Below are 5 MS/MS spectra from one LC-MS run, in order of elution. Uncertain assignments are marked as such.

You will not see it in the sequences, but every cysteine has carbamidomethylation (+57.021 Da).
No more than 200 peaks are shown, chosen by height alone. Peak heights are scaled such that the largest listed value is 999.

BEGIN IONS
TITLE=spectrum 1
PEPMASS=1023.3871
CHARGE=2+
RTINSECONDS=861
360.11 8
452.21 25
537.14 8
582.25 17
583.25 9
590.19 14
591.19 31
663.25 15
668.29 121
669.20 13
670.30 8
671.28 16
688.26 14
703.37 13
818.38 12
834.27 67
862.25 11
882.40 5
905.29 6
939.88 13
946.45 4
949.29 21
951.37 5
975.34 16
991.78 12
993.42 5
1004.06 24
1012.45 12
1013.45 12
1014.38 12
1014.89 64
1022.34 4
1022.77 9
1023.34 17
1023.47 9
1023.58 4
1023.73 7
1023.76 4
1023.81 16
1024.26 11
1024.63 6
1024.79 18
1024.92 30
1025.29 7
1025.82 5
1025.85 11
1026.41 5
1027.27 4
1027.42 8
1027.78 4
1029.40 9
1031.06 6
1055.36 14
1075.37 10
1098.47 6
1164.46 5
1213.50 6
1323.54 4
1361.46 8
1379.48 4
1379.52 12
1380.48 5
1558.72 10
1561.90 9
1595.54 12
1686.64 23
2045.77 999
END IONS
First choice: DEDETDEDSQDVSESM(ox)AK
How sure: 0.90
Error: +2.8 ppm
Matched intensity: 68%
Order not fixed by the main ion series: D1-D3, E4-D6, S9-Q10, D11-V12, S13-E14, S15-K18
Matched peaks: b3 (360.11) | y4 (452.21) | y6 (668.29) | y12(2+) (671.28) | y7-CH4SO (703.37) | y8-CH4SO (818.38) | b7 (834.27) | y8 (882.40) | y9-CH4SO (946.45) | b8 (949.29) | y9-NH3 (993.42) | p-H2O(2+) (1014.38) | y12-H2O (1323.54) | b12-NH3 (1361.46) | p (2045.77)

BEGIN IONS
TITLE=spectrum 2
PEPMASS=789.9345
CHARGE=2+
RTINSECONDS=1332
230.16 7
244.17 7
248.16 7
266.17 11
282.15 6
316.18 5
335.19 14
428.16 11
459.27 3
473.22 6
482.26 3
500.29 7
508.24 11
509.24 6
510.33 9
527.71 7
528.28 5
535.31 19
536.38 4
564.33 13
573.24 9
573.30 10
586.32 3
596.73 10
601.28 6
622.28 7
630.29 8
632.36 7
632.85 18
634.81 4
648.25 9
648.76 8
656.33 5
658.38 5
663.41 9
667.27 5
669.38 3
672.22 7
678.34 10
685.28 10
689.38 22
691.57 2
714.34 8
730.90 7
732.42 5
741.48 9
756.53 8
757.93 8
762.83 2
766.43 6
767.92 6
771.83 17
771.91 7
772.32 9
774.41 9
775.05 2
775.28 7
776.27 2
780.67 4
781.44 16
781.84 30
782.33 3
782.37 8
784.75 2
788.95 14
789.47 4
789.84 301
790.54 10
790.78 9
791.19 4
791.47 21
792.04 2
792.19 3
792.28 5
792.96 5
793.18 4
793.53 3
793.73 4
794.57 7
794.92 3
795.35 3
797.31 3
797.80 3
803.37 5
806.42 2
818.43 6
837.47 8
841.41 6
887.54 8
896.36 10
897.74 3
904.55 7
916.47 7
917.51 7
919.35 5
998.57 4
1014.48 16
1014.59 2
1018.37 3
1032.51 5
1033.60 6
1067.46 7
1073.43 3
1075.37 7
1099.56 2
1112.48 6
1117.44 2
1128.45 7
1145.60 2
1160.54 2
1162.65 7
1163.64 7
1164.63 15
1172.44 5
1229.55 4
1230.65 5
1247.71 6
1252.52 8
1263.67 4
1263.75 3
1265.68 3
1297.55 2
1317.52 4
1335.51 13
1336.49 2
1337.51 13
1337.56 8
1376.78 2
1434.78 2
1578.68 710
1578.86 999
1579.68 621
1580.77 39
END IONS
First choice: TTITEEQLKSISTK
How sure: 0.60
Matched peaks: y2 (248.16) | b3 (316.18) | y3 (335.19) | b5-H2O (528.28) | y5 (535.31) | y10-NH3(2+) (573.30) | y6 (663.41) | y13-NH3(2+) (730.90) | b7 (803.37) | y8 (904.55) | b8 (916.47) | y9 (1033.60) | y10-NH3 (1145.60) | y10 (1162.65) | y11 (1263.67) | y12 (1376.78) | p (1578.86)

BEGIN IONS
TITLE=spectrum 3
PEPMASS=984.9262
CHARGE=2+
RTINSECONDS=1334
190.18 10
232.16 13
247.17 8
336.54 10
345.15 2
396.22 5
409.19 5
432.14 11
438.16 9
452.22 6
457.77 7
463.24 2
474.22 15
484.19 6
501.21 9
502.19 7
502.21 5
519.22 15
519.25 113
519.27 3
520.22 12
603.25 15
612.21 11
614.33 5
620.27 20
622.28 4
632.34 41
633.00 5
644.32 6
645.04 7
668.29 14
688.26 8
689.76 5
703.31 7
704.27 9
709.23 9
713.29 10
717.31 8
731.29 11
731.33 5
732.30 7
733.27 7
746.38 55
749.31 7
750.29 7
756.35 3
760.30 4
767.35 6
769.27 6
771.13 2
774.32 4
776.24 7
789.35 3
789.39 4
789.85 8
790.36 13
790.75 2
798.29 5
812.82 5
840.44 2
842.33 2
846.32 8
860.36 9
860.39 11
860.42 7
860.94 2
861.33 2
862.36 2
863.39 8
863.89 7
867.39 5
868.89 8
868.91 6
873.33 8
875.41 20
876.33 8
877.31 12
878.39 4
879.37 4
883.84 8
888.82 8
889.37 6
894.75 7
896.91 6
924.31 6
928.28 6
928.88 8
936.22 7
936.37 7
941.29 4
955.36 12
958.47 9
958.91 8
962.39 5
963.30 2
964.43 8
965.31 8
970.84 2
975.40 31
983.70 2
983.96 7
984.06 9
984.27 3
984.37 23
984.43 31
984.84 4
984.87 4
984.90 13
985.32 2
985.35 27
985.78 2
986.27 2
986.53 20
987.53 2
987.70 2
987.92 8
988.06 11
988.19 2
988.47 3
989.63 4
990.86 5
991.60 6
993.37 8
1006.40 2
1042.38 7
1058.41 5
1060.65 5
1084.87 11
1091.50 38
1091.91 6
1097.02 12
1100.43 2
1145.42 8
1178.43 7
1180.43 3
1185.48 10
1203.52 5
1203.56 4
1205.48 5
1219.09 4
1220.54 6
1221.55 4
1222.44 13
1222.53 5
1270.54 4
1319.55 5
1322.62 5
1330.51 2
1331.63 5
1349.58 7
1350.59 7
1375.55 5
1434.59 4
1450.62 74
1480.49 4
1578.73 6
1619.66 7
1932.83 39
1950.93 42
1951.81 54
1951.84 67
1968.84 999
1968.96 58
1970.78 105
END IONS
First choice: ENFQTEEDTENIGETGR
How sure: 0.90
Error: +1.7 ppm
Matched intensity: 53%
Order not fixed by the main ion series: E1-N2, G13-R17
Matched peaks: b4-H2O (501.21) | b4-NH3 (502.19) | b4-H2O isotope (502.21) | b4 (519.22) | y5 (519.25) | b5-NH3 (603.25) | y6-H2O (614.33) | b5 (620.27) | y6 (632.34) | y13-NH3(2+) (717.31) | b6-H2O (731.29) | b6-H2O isotope (732.30) | y7 (746.38) | b6 (749.31) | y14(2+) (789.85) | b7-H2O (860.36) | b7-NH3 (861.33) | y15(2+) (863.39) | y15(2+) isotope (863.89) | y8 (875.41) | y9-H2O (958.47) | b8 (993.37) | y10 (1091.50) | y11-NH3 (1203.52) | y11 (1220.54) | y11 isotope (1221.55) | y12 (1349.58) | y12 isotope (1350.59) | b14-NH3 (1619.66) | p (1968.84)

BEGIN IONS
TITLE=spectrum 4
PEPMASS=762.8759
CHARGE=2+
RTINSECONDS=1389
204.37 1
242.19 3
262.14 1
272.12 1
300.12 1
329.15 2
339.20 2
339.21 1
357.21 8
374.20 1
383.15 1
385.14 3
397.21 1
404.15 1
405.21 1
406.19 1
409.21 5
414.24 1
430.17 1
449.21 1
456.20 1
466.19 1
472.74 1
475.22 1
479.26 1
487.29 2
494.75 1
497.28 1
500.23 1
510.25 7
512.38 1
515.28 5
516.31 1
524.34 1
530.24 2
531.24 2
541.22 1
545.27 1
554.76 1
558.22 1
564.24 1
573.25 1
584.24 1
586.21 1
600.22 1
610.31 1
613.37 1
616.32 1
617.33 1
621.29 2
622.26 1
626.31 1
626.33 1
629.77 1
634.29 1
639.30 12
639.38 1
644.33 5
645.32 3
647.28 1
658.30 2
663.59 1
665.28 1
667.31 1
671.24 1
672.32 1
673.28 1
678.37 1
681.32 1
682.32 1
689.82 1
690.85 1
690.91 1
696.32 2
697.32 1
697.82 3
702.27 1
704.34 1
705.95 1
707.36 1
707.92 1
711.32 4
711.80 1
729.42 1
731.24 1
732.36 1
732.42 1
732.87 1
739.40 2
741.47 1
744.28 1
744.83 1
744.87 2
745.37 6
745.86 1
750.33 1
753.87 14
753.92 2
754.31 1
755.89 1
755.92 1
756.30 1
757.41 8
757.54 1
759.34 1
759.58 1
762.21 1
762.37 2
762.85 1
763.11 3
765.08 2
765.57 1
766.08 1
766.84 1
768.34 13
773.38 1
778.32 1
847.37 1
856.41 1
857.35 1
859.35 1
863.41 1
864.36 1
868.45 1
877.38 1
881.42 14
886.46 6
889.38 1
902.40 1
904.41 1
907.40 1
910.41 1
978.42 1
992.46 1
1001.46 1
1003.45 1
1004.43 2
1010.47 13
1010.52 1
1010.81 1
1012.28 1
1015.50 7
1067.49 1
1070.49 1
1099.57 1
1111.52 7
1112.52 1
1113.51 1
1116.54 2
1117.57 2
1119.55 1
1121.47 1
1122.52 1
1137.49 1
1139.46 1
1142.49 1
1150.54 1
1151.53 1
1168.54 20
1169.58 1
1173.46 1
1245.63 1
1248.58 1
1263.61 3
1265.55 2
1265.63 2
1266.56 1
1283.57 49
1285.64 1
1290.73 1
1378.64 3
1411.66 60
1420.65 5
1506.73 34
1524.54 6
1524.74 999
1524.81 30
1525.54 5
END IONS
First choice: LKDGTELEETFDK
How sure: 0.99
Error: +1.1 ppm
Matched intensity: 86%
Order not fixed by the main ion series: none
Matched peaks: b2 (242.19) | y2 (262.14) | b3-H2O (339.20) | b3 (357.21) | b4-NH3 (397.21) | y3 (409.21) | b4 (414.24) | a5 (487.29) | b5-H2O (497.28) | y4 (510.25) | b5 (515.28) | y5-H2O (621.29) | b6-H2O (626.31) | y5 (639.30) | b6 (644.33) | b12(2+) (689.82) | y12-NH3(2+) (697.82) | a7 (729.42) | b7-H2O (739.40) | y6-H2O (750.33) | p-H2O(2+) (753.87) | b7 (757.41) | y6 (768.34) | y7-H2O (863.41) | b8-H2O (868.45) | y7 (881.42) | b8 (886.46) | y8-H2O (992.46) | y8 (1010.47) | b9 (1015.50) | y9 (1111.52) | y9 isotope (1112.52) | b10 (1116.54) | y10-H2O (1150.54) | y10 (1168.54) | b11 (1263.61) | y11-H2O (1265.55) | y11-H2O isotope (1266.56) | y11 (1283.57) | b12 (1378.64) | y12 (1411.66) | p (1524.74)

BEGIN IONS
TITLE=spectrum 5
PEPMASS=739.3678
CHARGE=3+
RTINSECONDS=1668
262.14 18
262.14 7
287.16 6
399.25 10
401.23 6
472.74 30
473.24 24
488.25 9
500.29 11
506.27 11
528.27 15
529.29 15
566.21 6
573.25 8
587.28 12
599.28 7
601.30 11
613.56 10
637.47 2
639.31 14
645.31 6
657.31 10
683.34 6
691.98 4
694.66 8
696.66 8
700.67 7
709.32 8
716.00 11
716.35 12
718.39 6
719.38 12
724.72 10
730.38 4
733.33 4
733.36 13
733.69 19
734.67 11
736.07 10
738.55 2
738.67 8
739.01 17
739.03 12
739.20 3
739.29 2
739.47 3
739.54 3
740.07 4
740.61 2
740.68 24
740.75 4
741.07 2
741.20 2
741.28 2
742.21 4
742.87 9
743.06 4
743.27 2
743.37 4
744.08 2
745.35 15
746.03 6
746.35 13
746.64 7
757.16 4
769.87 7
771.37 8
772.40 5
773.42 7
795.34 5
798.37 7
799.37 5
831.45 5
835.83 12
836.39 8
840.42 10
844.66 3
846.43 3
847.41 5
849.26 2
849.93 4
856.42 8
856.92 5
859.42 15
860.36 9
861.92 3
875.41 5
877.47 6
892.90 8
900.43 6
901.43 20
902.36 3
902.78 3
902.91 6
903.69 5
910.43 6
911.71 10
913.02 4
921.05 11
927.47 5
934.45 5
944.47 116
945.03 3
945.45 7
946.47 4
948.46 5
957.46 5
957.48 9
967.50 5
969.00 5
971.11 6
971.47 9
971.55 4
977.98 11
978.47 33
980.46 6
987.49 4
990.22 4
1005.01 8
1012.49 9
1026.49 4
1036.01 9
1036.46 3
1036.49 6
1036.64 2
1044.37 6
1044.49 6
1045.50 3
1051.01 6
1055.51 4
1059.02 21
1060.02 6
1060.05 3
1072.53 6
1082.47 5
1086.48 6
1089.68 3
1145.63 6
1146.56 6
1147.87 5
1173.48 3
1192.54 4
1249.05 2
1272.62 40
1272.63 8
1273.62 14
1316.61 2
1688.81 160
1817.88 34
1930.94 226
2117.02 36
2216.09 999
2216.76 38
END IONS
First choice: VWLEPFKDEQPENVKDDK
How sure: 0.90
Error: +0.8 ppm
Matched intensity: 68%
Order not fixed by the main ion series: P5-F6, E12-V14, K15-D16, D17-K18
Matched peaks: y2 (262.14) | y8(2+) (472.74) | y8(2+) isotope (473.24) | internal PFKD (488.25) | y10(2+) (601.30) | internal PENVKD (683.34) | p-H2O(3+) (733.36) | p-H2O(3+) isotope (733.69) | internal PFKDEQ (745.35) | b6 (772.40) | b13-NH3(2+) (798.37) | y14-NH3(2+) (836.39) | y7 (847.41) | b14(2+) (856.42) | b14(2+) isotope (856.92) | y15-H2O(2+) (900.43) | y8 (944.47) | y16-NH3(2+) (957.46) | b16(2+) (977.98) | b17-H2O(2+) (1026.49) | y9-NH3 (1055.51) | y17(2+) (1059.02) | y9 (1072.53) | b10 (1272.62) | b10 isotope (1273.62) | y11 (1316.61) | y14 (1688.81) | y15 (1817.88) | y16 (1930.94) | y17 (2117.02) | p (2216.09)

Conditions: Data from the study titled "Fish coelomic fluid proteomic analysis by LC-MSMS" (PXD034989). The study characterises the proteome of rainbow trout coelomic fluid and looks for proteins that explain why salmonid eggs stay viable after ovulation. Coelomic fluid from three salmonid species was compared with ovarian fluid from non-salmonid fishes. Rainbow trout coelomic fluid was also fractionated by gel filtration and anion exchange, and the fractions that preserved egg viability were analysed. Digest: trypsin. Acquired on timsTOF Pro.